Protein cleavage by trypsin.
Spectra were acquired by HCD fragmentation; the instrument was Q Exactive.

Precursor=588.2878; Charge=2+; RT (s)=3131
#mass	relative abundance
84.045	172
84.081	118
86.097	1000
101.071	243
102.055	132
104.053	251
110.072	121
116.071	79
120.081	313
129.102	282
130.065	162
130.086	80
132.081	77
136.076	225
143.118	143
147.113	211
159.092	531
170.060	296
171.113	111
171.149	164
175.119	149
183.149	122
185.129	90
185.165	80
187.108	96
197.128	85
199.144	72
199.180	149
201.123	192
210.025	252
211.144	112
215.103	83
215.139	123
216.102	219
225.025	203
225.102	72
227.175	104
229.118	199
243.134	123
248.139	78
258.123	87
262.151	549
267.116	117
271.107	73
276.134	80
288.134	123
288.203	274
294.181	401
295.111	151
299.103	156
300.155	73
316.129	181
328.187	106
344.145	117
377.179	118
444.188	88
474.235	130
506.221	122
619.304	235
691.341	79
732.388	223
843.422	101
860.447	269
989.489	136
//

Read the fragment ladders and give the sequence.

The neutral mass is 1174.561 Da for the 2+ precursor at m/z 588.2878.

The y series goes from the C-terminus, and its starting value is water plus a proton (19.018):
y1 175.119: +156.101 = R
y2 262.151: +87.032 = S
y3 377.179: +115.028 = D
y4 506.221: +129.042 = E
y5 619.304: +113.083 = L/I
y6 732.388: +113.084 = L/I
y7 860.447: +128.059 = Q
y8 989.489: +129.042 = E
Subtract the last y ion from the whole peptide (MH+): 186.08 = W

b series (read from the N-terminus; start 1.007, a proton):
b2 316.129: +315.122 = a gap that may be E + W (this step gives no order)
b3 444.188: +128.059 = Q

Peptide matched to the spectrum: WEQLLEDSR, computed mass 1174.562 Da. These steps cannot tell L from I.

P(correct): 99%
Peak annotations:
86.097	imm(L/I)
262.151	y2
159.092	imm(W)
860.447	y7
101.071	imm(Q)
619.304	y5
732.388	y6
316.129	b2
84.045	imm(E-H2O)
175.119	y1
989.489	y8
102.055	imm(E)
288.134	a2
506.221	y4
377.179	y3
843.422	y7-NH3
444.188	b3